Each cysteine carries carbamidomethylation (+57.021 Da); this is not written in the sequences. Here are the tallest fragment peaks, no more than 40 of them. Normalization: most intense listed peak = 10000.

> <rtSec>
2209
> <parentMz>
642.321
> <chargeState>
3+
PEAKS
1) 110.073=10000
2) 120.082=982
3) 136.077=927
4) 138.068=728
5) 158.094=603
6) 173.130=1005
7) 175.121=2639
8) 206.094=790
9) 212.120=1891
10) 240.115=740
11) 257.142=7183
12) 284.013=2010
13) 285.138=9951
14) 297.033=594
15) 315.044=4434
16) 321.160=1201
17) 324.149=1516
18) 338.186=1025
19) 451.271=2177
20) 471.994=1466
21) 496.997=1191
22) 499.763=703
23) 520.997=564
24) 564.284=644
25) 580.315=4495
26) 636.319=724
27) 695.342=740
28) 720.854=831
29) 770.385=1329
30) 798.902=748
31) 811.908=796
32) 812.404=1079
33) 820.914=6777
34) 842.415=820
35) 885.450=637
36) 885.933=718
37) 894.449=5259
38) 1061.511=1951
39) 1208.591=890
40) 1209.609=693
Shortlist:
- HFTVAQNERFDEIYR (very strong, 99%)
Formula: C86H125N25O26
Theoretical neutral mass: 1923.9228 Da
Intensity explained: 75%
Protein match: Sulfotransferase 1C2 (SULT1C2, O00338)
Neutral mass: 1923.941 Da
Order not fixed by the main ion series: A5-N7
Peak assignments:
ion	m/z
imm(H)	110.073
imm(F)	120.082
imm(Y)	136.077
y1-NH3	158.094
y1	175.121
a2	257.142
b2	285.138
y2-NH3	321.160
y2	338.186
y3	451.271
y7++	499.763
y8++	564.284
y4	580.315
p-H2O+++	636.319
y5	695.342
y11++	720.854
y12++	770.385
y13-H2O++	811.908
y13-NH3++	812.404
y13++	820.914
y6	842.415
y14-H2O++	885.450
y14-NH3++	885.933
y14++	894.449

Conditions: Species: Homo sapiens. Note that fragmentation was by HCD.